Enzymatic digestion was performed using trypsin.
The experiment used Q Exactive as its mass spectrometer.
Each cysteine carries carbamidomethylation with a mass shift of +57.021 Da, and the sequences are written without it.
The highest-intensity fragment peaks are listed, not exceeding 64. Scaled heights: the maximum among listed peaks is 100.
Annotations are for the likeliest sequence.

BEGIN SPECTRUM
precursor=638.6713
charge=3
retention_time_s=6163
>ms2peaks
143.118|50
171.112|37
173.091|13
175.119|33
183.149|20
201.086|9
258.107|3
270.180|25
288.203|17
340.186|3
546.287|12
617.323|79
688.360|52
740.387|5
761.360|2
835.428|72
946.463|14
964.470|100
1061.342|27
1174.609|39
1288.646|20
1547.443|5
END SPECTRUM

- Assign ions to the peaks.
  143.12 is a2 | 171.11 is b2 | 173.09 is internal AE-CO | 175.12 is y1 | 201.09 is internal AE | 258.11 is internal AEG | 270.18 is b3 | 288.20 is y2 | 340.19 is internal PLE | 546.29 is y4 | 617.32 is y5 | 688.36 is y6 | 740.39 is b8 | 835.43 is y7 | 946.46 is y8-H2O | 964.47 is y8 | 1174.61 is y10 | 1288.65 is y11

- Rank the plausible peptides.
  GLVAEGVNPLEFAAEQ(deam)LR
Probability correct: 98%

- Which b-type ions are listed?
  b2, b3 and b8.

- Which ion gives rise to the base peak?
  The annotation at m/z 964.470 is y8, which stands for the last 8 residues (EFAAEQLR), charge 1+.

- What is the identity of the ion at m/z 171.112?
  The signal at m/z 171.112 is annotated b2: the first 2 residues (GL), charge 1+.

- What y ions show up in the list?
  y1, y2, y4, y5, y6, y7, y8, y10 and y11.